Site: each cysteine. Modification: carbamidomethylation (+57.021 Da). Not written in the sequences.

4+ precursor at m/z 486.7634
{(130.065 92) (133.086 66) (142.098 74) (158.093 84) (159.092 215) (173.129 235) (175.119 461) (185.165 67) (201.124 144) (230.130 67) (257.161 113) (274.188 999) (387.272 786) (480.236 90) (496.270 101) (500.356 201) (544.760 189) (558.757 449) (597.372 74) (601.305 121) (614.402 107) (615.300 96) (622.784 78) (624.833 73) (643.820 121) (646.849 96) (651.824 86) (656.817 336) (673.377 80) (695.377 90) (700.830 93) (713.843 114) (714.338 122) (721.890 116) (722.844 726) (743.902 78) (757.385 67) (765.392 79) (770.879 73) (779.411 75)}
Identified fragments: 274.188 y2+, 387.272 y3+, 175.119 y1+, 173.129 a2+, 159.092 W immonium, 500.356 y4+, 201.124 b2+, 257.161 y2-NH3+, 614.402 y5+, 646.849 y11++, 695.377 y12++, 158.093 y1-NH3+, 743.902 y13++, 597.372 y5-NH3+
Leading candidate: VTWAPPPSIELTNLLVR plus a calcium ion in place of two protons (+37.947 Da), site not determined
Posterior probability: 90%
From protein: Fibronectin (Fn1, P11276); Residues: 1375-1391; Precursor neutral mass: 1943.024 Da

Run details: Taxon: Mus musculus. The digest was prepared with trypsin. Fragment spectra were generated by HCD and measured on Q Exactive.